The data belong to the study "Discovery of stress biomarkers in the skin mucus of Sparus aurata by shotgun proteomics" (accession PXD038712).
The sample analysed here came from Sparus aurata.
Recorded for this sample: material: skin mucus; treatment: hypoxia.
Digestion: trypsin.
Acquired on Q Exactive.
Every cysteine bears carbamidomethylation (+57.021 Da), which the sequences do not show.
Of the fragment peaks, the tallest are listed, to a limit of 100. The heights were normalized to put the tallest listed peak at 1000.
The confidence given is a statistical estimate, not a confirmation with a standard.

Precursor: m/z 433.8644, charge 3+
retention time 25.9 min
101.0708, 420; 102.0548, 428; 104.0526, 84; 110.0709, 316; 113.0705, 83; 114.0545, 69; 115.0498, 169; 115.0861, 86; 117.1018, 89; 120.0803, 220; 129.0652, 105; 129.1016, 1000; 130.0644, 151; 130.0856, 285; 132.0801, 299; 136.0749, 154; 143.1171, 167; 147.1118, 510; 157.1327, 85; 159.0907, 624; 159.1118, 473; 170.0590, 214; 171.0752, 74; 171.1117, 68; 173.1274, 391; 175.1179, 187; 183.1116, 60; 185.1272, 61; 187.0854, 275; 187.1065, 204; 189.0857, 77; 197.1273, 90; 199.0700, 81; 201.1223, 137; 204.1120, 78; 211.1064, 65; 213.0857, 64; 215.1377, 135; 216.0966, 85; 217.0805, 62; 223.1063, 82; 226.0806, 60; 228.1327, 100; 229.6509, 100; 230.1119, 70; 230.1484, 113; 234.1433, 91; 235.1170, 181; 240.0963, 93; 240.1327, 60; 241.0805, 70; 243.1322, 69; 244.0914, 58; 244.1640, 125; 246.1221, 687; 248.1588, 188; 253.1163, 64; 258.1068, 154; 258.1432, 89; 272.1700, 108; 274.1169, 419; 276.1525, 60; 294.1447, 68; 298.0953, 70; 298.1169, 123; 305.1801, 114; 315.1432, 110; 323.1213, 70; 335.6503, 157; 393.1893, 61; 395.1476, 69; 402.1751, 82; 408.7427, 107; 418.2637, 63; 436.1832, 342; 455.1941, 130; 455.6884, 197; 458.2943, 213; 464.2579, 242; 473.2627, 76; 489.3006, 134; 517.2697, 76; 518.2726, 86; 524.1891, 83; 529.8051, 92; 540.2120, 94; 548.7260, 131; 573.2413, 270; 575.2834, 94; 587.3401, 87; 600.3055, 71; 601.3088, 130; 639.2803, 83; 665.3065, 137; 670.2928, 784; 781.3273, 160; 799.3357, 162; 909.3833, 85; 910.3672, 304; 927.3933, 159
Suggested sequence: VSWQEPHCEK, probability 99%
Chemical formula: C56H82N16O18S; Calculated mass: 1298.5714 Da; Explained intensity: 45%; Backbone bonds with an ion: 8 of 9; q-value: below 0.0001; Taxon: Sparus aurata
Labelled peaks:
147.11 → y1+
276.15 → y2+
436.18 → y3+
573.24 → y4+
670.29 → y5+
335.65 → y5++
799.34 → y6+
927.39 → y7+
187.11 → b2+
129.10 → y1-H2O+
130.09 → y1-NH3+
258.14 → y2-H2O+
781.33 → y6-H2O+
909.38 → y7-H2O+
910.37 → y7-NH3+
455.19 → y7-H2O++
455.69 → y7-NH3++
548.73 → y8-NH3++
159.11 → a2+
395.15 → internal-PHC
402.18 → internal-SWQ
524.19 → internal-EPHC
101.07 → imm(Q)
102.05 → imm(E)
110.07 → imm(H)
159.09 → imm(W)